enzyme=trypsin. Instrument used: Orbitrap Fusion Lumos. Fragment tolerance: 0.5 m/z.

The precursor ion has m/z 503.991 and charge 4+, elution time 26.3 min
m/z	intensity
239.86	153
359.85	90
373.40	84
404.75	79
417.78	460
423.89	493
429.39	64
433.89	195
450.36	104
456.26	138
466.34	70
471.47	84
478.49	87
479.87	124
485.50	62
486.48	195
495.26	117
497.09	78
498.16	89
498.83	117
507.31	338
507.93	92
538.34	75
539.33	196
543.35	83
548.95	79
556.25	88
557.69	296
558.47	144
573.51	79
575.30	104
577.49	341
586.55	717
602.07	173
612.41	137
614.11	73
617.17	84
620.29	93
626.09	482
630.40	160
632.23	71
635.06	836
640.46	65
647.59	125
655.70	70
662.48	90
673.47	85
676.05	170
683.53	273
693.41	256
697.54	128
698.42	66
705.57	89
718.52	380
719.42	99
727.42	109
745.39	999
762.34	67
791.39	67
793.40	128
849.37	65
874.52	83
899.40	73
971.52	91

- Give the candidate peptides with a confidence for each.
  GLRESSDPGTFSGEDFRR [high, 99%]

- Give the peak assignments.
  745.39 (b7); 635.06 (y11(2+)); 586.55 (y10(2+)); 423.89 (y11(3+)); 577.49 (y10-H2O(2+)); 507.31 (y8(2+)); 433.89 (y7(2+)); 630.40 (b6); 239.86 (y3(2+)); 456.26 (b4); 612.41 (b6-H2O); 575.30 (y4-H2O); 450.36 (b9(2+)); 478.49 (y3); 373.40 (b7(2+)); 543.35 (b5); 548.95 (y9-H2O(2+)); 899.40 (b9); 762.34 (y6-NH3); 849.37 (y7-NH3)